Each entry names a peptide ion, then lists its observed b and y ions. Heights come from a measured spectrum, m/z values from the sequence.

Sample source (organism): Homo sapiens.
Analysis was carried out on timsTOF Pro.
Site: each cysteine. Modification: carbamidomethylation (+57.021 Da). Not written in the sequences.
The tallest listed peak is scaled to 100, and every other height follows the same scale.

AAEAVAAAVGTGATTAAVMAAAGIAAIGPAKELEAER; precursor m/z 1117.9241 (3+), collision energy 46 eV
343.16 55 b4
442.23 70 b5
513.27 70 b6
584.30 88 b7
655.34 66 b8
754.41 100 b9
811.43 96 b10
912.48 31 b11
1042.55 53 y9
1141.58 30 b14
1156.62 92 y24 2+
1192.14 8 y25 2+
1220.65 51 y26 2+
1299.68 46 y28 2+
1384.73 21 y30 2+
1420.25 76 y31 2+

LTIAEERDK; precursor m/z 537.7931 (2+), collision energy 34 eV
547.28 40 y4
676.33 52 y5
747.36 100 y6
860.45 72 y7
961.49 48 y8

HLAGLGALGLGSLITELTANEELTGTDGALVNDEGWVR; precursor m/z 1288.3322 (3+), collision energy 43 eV
460.27 75 y3
761.36 35 y6
875.40 60 y7
903.54 19 b10
952.04 79 b20 2+
960.56 73 b11
974.47 53 y8
980.97 94 y18 2+
1047.59 95 b12
1073.51 35 y20 2+
1137.62 82 b23 2+
1188.14 80 b24 2+
1216.66 100 b25 2+
1267.18 93 b26 2+
1388.72 63 b29 2+